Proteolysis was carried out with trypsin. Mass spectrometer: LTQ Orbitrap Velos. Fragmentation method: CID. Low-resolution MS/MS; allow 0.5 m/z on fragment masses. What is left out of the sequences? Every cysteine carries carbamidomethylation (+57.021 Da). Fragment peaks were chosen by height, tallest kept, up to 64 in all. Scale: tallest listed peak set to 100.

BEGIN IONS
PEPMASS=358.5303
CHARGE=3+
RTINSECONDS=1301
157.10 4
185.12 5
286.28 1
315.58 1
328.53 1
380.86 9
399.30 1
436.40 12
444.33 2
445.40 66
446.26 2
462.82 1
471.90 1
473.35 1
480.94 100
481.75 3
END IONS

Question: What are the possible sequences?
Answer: IAECRPISK
Posterior probability: 99%

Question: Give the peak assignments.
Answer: 444.33 y4+ | 380.86 y6++ | 445.40 y7++ | 480.94 y8++ | 185.12 b2+ | 436.40 y7-H2O++ | 157.10 a2+

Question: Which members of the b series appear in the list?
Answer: b2.

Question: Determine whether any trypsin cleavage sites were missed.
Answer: The peptide contains none.